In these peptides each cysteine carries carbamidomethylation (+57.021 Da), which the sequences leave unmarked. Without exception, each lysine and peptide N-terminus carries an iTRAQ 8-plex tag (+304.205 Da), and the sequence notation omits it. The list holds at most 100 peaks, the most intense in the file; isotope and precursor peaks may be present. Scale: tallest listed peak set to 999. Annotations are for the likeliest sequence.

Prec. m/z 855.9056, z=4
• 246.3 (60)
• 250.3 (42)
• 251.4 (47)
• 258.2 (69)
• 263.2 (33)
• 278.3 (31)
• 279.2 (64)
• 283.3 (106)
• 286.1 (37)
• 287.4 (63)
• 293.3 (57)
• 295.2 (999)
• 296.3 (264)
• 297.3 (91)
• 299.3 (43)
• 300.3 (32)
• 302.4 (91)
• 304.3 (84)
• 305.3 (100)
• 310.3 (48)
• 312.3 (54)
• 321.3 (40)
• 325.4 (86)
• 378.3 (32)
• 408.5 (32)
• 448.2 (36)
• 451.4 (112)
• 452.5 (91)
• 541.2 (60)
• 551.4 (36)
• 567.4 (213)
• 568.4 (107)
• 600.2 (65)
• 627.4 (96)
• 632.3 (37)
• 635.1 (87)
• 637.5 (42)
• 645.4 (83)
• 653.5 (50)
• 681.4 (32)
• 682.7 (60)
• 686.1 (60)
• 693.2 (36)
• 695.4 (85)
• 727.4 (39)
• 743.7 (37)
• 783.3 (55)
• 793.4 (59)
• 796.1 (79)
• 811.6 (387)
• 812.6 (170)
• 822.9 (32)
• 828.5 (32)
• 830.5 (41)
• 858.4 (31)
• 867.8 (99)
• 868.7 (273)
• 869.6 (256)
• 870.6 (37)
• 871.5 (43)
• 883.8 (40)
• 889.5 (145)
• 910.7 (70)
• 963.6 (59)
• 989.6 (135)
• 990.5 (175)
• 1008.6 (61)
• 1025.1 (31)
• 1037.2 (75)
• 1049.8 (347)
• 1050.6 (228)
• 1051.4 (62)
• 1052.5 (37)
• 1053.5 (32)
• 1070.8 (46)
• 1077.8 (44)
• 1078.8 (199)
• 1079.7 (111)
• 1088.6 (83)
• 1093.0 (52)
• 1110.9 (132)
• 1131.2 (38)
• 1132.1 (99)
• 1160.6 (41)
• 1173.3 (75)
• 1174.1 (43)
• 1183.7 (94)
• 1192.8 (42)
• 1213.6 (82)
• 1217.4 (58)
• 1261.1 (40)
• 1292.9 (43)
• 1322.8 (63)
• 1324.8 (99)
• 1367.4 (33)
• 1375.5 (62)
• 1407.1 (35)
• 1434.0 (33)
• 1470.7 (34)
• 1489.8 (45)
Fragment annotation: y2 at 295.2 | b2 at 567.4 | b2 isotope at 568.4 | b4 at 811.6 | b4 isotope at 812.6 | b5 at 868.7 | y8 at 989.6 | y19²⁺ at 1049.8 | b7 at 1078.8 | b7 isotope at 1079.7 | b19-H2O²⁺ at 1110.9 | y10 at 1183.7 | b24²⁺ at 1375.5
Top hit: FDPFGPIGTSPSGPNPDHLPPPGYDDM[Oxidation]YL (85%)
Modifications: oxidation on M27; Calculated mass: 3419.5963 Da; Precursor mass error: -0.9 ppm; Explained intensity: 36%; Cleavages seen: 9 of 28; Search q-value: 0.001; Source protein: Proteasome inhibitor PI31 subunit (Psmf1, Q5XIU5); Residues: 243-271; Order not shown by the fragments: F1-D2, P3-F4, P6-I7, G8-S10, P11-L19, P22-Y24, D25-M27, Y28-L29

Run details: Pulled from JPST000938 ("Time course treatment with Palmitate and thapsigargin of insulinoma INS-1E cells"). The sample comes from Rattus rattus. Sample details: material: INS-1E insulinoma cells; strain: INS-1E. Proteins were proteolysed with trypsin. Peptides were fragmented with CID and the spectra were recorded on LTQ Orbitrap Velos. Expect fragment mass errors of up to 0.5 m/z.